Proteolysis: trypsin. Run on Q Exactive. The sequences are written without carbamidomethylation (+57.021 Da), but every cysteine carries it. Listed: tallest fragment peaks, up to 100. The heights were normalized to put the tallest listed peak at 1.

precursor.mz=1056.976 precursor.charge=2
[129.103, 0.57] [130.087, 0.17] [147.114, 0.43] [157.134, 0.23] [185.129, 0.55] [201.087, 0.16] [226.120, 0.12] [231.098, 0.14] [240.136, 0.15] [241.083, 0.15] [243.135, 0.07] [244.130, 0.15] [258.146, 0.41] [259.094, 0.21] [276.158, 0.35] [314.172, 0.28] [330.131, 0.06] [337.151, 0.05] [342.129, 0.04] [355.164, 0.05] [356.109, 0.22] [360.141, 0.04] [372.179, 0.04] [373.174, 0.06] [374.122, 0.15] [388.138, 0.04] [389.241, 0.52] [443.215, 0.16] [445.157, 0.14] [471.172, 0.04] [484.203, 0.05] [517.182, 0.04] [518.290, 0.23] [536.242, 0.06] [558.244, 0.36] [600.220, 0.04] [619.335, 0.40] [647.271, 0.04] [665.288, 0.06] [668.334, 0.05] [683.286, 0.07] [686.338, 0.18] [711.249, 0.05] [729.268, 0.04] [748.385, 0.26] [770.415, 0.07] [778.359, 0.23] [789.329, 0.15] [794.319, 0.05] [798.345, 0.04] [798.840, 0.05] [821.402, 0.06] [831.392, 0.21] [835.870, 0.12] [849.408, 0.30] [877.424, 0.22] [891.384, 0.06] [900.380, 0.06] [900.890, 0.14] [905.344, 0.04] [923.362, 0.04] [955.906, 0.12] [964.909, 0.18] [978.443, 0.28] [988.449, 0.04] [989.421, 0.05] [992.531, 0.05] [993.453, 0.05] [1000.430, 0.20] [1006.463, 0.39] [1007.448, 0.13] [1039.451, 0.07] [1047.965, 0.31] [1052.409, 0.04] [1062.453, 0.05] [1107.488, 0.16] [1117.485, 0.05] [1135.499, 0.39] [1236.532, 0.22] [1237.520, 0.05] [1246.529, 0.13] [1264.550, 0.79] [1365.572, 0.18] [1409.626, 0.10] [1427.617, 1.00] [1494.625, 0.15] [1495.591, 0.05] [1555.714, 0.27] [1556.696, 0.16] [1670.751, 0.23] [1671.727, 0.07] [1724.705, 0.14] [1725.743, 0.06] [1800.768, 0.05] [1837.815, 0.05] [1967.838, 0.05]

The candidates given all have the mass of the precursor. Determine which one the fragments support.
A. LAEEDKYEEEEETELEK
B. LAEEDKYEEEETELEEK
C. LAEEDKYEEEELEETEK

Answer A: LAEEDKYEEEEETELEK.

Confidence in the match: 0.99
Ion assignments: y1-H2O at 129.103; y1-NH3 at 130.087; y1 at 147.114; a2 at 157.134; b2 at 185.129; int(AE) at 201.087; int(ET) at 231.098; int(EE-H2O) at 241.083; int(EL) at 243.135; int(DK) at 244.130; y2-H2O at 258.146; int(EE) at 259.094; y2 at 276.158; b3 at 314.172; int(AEE) at 330.131; int(EET-H2O) at 342.129; int(EDK-H2O) at 355.164; int(EED-H2O) at 356.109; int(EET) at 360.141; int(ELE) at 372.179; int(EDK) at 373.174; int(EED) at 374.122; int(EEE) at 388.138; y3 at 389.241; b4 at 443.215; int(AEED) at 445.157; int(EEEE) at 517.182; y4 at 518.290; int(EDKY) at 536.242; b5 at 558.244; y5 at 619.335; b6-H2O at 668.334; b11^2 at 683.286; b6 at 686.338; y6 at 748.385; y12^2 at 778.359; b13-H2O^2 at 789.329; b13^2 at 798.345; b13^2+i at 798.840; b7-H2O at 831.392; y13^2 at 835.870; b7 at 849.408; y7 at 877.424; y14-H2O^2 at 891.384; y14^2 at 900.380; y15-H2O^2 at 955.906; y15^2 at 964.909; b8 at 978.443; y8-H2O at 988.449; y8-NH3 at 989.421; y16^2 at 1000.430; y8 at 1006.463; p-H2O^2 at 1047.965; b9 at 1107.488; y9-H2O at 1117.485; y9 at 1135.499; b10 at 1236.532; y10-H2O at 1246.529; y10 at 1264.550; b11 at 1365.572; y11-H2O at 1409.626; y11 at 1427.617; b12 at 1494.625; y12 at 1555.714; y13 at 1670.751; b14 at 1724.705; b15 at 1837.815